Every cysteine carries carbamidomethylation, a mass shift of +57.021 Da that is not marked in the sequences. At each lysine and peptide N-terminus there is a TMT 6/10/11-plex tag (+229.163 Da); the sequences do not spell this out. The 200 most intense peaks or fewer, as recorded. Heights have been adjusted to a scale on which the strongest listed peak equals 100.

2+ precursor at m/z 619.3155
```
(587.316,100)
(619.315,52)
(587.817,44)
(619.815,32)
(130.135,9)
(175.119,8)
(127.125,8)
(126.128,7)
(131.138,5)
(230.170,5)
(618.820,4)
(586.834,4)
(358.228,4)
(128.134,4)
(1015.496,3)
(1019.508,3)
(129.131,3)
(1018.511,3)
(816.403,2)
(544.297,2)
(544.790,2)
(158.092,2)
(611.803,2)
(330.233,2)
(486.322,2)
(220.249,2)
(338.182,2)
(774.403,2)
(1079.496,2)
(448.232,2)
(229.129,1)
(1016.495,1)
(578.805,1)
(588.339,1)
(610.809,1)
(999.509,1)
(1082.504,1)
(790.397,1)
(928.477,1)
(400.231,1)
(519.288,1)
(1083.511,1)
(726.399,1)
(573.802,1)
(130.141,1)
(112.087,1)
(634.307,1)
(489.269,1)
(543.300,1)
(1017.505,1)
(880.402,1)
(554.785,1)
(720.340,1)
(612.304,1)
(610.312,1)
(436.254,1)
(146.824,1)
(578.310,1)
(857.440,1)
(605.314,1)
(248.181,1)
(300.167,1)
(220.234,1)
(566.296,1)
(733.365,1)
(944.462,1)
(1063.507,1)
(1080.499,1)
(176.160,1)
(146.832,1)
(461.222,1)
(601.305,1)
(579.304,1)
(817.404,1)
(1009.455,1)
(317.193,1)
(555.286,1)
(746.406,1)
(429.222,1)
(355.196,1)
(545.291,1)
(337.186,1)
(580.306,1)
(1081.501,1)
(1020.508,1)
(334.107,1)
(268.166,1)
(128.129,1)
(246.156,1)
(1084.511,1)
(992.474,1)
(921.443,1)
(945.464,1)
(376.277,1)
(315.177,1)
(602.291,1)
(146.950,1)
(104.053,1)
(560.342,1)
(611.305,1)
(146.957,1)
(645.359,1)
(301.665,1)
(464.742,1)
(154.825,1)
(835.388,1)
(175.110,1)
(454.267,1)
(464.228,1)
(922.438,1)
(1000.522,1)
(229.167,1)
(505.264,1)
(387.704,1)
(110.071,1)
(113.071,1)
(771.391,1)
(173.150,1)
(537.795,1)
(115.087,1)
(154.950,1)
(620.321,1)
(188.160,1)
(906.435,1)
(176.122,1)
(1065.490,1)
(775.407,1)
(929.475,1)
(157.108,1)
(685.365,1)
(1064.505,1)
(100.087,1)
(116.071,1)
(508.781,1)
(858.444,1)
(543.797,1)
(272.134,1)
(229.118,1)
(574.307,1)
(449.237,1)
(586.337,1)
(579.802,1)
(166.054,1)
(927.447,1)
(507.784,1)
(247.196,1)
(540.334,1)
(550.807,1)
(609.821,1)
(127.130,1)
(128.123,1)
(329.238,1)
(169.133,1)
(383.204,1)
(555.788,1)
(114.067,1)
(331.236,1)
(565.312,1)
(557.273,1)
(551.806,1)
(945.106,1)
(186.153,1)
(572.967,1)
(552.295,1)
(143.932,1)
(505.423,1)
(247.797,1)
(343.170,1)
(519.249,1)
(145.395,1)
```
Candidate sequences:
1. QM(ox)VGEMAAR (weak, 45%)
2. QMVGEM(ox)AAR (weak, 40%)
Localization is not certain.
Protein's organism: Oceanidesulfovibrio marinus
Ions assigned (best match): b3-NH3 (587.316), precursor++ (619.315), precursor++ M+1 (619.815), tag reporter (130.135), y1 (175.119), tag reporter (127.125), tag reporter (126.128), tag reporter (131.138), cleaved tag (230.170), b1 (358.228), tag reporter (128.134), tag reporter (129.131), y8-CH4SO (816.403), y1-NH3 (158.092), a1 (330.233), y4 (448.232), y2-NH3 (229.129), precursor-NH3++ (610.809), b8-CH4SO (999.509), b5 (790.397), b7-CH4SO (928.477), b5-CH4SO (726.399), tag reporter (130.141), imm(R-NH3) (112.087), y6 (634.307), y8 (880.402), precursor-H2O++ (610.312), b6-CH4SO (857.440), y3-NH3 (300.167), y7 (733.365), b8 (1063.507), y8-CH4SO M+1 (817.404), y3 (317.193), tag reporter (128.129), y2 (246.156), b7 (992.474), b6 (921.443), imm(M) (104.053), b2 (505.264), precursor++ M+2 (620.321), y1 M+1 (176.122), b7-CH4SO M+1 (929.475), y1-H2O (157.108), b8 M+1 (1064.505), b6-CH4SO M+1 (858.444), y4 M+1 (449.237), b3-CH4SO (540.334), tag reporter (127.130), tag reporter (128.123), a1 M+1 (331.236)

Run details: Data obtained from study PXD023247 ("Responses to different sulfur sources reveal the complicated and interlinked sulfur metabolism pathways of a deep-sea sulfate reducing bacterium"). organism=Oceanidesulfovibrio marinus. Conditions of this sample: run type: fraction series; strain: CS1; material: cells. Cleaved with trypsin. Fragmentation by HCD; spectra measured on Q Exactive Plus.